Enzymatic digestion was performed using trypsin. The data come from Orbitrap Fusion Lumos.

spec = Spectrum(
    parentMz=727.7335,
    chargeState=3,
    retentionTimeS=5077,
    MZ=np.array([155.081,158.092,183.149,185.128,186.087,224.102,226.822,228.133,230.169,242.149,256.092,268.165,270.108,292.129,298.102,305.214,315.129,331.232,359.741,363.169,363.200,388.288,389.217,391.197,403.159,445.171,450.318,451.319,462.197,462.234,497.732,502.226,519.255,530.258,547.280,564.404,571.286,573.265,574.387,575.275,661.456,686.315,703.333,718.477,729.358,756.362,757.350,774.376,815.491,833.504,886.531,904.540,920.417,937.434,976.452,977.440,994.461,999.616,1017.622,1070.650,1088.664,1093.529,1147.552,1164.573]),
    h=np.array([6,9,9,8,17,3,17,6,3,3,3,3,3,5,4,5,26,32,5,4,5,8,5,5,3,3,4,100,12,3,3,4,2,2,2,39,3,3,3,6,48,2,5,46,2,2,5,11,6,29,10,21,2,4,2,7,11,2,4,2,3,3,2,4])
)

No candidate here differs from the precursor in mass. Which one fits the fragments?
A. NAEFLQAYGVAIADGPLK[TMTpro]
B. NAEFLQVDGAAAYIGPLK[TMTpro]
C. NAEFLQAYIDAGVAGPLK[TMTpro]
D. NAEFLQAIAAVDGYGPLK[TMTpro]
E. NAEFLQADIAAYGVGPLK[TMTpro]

Choose A, NAEFLQAYGVAIADGPLK[TMTpro].

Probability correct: 99%
Fragment assignments: 451.319: y1 +K[TMTpro], 564.404: y2 +L, 661.456: y3 +P, 331.232: y3²⁺, 718.477: y4 +G, 359.741: y4²⁺, 833.504: y5 +D, 904.540: y6 +A, 1017.622: y7 +I, 1088.664: y8 +A, 186.087: b2 +NA, 315.129: b3 +E, 462.197: b4 +F, 575.275: b5 +L, 703.333: b6 +Q, 774.376: b7 +A, 937.434: b8 +Y, 994.461: b9 +G, 1093.529: b10 +V, 1164.573: b11 +A, 815.491: y5-H2O, 886.531: y6-H2O, 999.616: y7-H2O, 1070.650: y8-H2O, 298.102: b3-NH3, 445.171: b4-NH3, 686.315: b6-NH3, 756.362: b7-H2O, 757.350: b7-NH3, 920.417: b8-NH3, 976.452: b9-H2O, 977.440: b9-NH3, 158.092: a2, 155.081: GP internal, 185.128: AI internal, 228.133: GVA internal, 242.149: LQ internal, 268.165: GPL internal, 270.108: DGP internal, 292.129: AYG internal, 389.217: FLQ internal, 391.197: AYGV internal, 305.214: intact tag